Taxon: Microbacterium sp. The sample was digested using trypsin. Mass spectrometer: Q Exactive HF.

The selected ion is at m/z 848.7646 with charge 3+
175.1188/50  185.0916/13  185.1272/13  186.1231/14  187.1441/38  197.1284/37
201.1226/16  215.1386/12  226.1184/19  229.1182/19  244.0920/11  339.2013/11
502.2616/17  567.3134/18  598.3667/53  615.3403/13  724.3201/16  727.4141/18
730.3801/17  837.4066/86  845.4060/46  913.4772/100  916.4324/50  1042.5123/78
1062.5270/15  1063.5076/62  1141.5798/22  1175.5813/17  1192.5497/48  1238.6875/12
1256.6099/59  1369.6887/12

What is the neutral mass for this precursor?
Take the m/z, subtract 1.00728, multiply what remains by 3, and you get 2543.272 Da.

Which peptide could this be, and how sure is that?
  HRDWELPAGLLDVEGEEPLAAAR | 99%

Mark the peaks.
mz,ion
175.1188,y1
185.1272,int(LA)
201.1226,int(LD-CO)
226.1184,int(PAG)
229.1182,int(LD)
339.2013,int(LPAG)
567.3134,int(PAGLLD)
598.3667,y6
724.3201,b5
727.4141,y7
837.4066,b6
913.4772,y9
916.4324,b7-H2O
1042.5123,y10
1062.5270,b9
1141.5798,y11
1175.5813,b10
1256.6099,y12
1369.6887,y13

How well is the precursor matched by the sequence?
With a calculated m/z of 848.7662, the error comes to -1.9 ppm.

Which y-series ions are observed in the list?
y1, y6, y7, y9, y10, y11, y12 and y13.

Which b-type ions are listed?
b5, b6, b9 and b10.

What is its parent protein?
NUDIX hydrolase (NMQ05_06790, A0ACD4BA02, Microbacterium maritypicum), residues 77 to 99 (other genes whose proteins hold it: 3).